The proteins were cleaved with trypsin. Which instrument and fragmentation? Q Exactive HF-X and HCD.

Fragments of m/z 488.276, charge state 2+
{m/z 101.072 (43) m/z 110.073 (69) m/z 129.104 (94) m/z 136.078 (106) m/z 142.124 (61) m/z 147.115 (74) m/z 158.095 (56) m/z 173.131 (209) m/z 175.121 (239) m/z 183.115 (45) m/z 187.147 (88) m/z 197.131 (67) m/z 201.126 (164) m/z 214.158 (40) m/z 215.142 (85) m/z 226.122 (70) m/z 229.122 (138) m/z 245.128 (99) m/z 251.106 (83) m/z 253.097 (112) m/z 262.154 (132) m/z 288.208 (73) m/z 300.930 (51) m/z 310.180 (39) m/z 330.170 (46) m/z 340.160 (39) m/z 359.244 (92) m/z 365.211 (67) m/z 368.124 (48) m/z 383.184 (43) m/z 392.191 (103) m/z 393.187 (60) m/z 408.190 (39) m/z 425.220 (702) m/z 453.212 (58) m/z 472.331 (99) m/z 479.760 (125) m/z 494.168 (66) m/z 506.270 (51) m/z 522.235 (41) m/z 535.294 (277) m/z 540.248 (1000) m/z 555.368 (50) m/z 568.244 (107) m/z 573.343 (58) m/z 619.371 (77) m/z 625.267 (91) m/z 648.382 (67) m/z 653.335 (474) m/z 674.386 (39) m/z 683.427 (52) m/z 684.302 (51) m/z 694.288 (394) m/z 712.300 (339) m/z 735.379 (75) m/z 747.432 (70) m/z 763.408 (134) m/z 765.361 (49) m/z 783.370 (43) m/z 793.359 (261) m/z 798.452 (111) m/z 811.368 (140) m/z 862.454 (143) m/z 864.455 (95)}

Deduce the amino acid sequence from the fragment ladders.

The precursor at m/z 488.276 with charge 2+ has a neutral mass of 974.537 Da.

y ions read from the C-terminal end; the starting point is water plus a proton (19.018):
y1 175.121: +156.103 = R
y2 288.208: +113.087 = L/I
y3 359.244: +71.036 = A
y4 472.331: +113.087 = L/I
y5 619.371: +147.040 = M(+15.99)
y6 747.432: +128.061 = Q
y7 862.454: +115.022 = D
From the last y ion to the whole peptide (MH+): 113.09 = L/I

IDQM[Oxidation]IALR is the matched peptide, and its calculated mass is 974.522 Da. Caveat: nothing in these steps tells L from I.

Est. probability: 99%
Identified fragments:
175.121  y1
201.126  a2
862.454  y7
229.122  b2
479.760  parent-NH3++
798.452  y7-CH4SO
472.331  y4
359.244  y3
619.371  y5
288.208  y2
747.432  y6
158.095  y1-NH3
683.427  y6-CH4SO
555.368  y5-CH4SO
101.072  Q immonium
340.160  b3-NH3